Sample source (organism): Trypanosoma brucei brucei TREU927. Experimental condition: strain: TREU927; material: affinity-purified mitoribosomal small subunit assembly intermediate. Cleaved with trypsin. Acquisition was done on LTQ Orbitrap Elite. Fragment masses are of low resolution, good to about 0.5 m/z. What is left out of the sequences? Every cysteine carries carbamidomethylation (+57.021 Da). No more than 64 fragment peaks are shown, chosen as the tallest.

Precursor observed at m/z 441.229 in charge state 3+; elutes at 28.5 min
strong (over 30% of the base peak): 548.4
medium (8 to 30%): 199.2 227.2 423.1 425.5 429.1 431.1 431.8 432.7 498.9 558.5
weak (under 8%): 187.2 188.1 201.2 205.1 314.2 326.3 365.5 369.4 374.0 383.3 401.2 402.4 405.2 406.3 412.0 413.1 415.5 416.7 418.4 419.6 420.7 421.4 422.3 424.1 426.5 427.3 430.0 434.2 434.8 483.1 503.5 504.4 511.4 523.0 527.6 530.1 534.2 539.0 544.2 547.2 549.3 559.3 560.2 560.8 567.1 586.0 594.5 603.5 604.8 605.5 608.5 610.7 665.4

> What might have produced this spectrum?
IIVFSGFHGCGK
Estimated confidence: 99%

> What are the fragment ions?
y10^2+ (548.4) | y8^2+ (425.5) | a2 (199.2) | b2 (227.2) | y9^2+ (498.9) | y5 (558.5) | y4 (421.4) | y5 M+1 (559.3)